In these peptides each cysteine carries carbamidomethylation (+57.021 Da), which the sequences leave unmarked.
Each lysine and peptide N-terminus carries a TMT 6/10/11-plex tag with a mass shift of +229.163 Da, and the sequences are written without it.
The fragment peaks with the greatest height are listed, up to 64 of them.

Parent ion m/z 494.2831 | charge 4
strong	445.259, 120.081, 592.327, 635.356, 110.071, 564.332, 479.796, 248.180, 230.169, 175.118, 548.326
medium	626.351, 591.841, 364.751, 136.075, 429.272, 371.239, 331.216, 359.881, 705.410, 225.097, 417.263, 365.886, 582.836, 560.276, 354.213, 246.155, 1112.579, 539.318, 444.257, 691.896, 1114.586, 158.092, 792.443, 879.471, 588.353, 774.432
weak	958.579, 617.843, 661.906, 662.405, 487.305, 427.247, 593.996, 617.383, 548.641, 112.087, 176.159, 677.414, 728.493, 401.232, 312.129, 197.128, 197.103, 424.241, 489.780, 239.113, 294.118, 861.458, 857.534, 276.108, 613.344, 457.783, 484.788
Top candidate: TNFISSHTEKPVR
Estimated confidence: 99%
Next best: nothing close
PTMs: only the fixed ones
Molecular formula: C82[13C]8H146N22[15N]2O25
Mass error: -3.4 ppm
Species: Mus musculus
Neutral mass: 1973.103 Da
Identified fragments: 110.07 Imm-H, 112.09 Imm-R-NH3, 120.08 Imm-F, 158.09 y_1-NH3+, 175.12 y_1+, 197.10 int(SH-CO), 197.13 int(PV), 225.10 int(SH), 230.17 cleaved tag, 239.11 int(HT), 294.12 int(SSH-H2O), 312.13 int(SSH), 331.22 b_1+, 354.21 y_3-NH3+, 364.75 y_4++, 365.89 y_7+++, 371.24 y_3+, 417.26 a_2+, 427.25 b_2-H2O+, 429.27 y_5++, 445.26 b_2+, 479.80 y_6++, 487.31 int(EK), 489.78 p-H2O++++, 539.32 y_7-H2O++, 548.33 y_7++, 548.64 y_12+++, 564.33 a_3+, 582.84 y_8-H2O++, 588.35 int(TEK), 591.84 y_8++, 592.33 b_3+, 626.35 y_9-H2O++, 635.36 y_9++, 677.41 a_4+, 691.90 y_10++, 705.41 b_4+, 728.49 y_4+, 774.43 b_5-H2O+, 792.44 b_5+, 857.53 y_5+, 861.46 b_6-H2O+, 879.47 b_6+, 958.58 y_6+

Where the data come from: Sample from Mus musculus. Conditions of this sample: material: CD4+ T cell blasts; extract: streptavidin affinity purification; mixed: p110δ-AviTag vs control pull-down, unstimulated vs TCR-stimulated. The digestion used trypsin. Instrument and fragmentation method: Q Exactive Plus, HCD.